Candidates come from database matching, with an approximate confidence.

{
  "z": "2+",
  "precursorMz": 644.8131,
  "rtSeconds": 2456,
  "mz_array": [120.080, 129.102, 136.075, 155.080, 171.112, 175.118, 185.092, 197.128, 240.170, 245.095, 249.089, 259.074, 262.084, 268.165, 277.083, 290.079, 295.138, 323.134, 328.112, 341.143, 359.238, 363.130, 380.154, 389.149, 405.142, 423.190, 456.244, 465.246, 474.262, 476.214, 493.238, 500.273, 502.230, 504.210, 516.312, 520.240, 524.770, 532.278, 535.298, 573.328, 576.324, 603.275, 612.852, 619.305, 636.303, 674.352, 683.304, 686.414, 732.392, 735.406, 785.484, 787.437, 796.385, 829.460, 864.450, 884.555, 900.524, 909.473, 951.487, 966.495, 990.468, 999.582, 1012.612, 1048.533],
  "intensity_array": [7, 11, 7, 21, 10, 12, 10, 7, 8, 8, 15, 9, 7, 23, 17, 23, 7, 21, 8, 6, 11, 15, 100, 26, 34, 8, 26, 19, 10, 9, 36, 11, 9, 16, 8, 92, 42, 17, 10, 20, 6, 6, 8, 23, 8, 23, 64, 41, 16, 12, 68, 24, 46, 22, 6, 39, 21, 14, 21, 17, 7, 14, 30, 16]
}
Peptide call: (pyro)-QNPGLLYPM(ox)EK
Match confidence: 0.99
PTMs: cyclisation to pyroglutamate on the N-terminus and oxidation on M9
Formula: C58H89N13O18S
Calculated mass: 1287.6169 Da
Matched intensity: 45%
Protein match: FACT complex subunit SSRP1-A (hmg-4, P41848)
Protein positions: 347-357
Labelled peaks: 380.154 (b4+), 520.240 (y4+), 683.304 (y5+), 796.385 (y6+), 493.238 (b5+), 456.244 (y4-CH4SO+), 268.165 (int. PGL), 619.305 (y5-CH4SO+), 323.134 (b3+), 465.246 (a5+), 532.278 (y9++), 966.495 (y8+), 732.392 (y6-CH4SO+), 363.130 (b4-NH3+), 909.473 (y7+), 129.102 (y1-H2O+), 502.230 (y4-H2O+), 476.214 (b5-NH3+), 423.190 (y3+), 636.303 (precursor-NH3++), 136.075 (immonium Y), 295.138 (a3+)

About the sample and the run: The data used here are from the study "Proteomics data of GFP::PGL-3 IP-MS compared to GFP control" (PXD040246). Derived from Caenorhabditis elegans. Sample details: material: embryos; treatment: heat stress (26 °C); extract: GFP-Trap immunoprecipitation. Digest: trypsin. The instrument in this experiment was Orbitrap Exploris 480; ions were fragmented by HCD.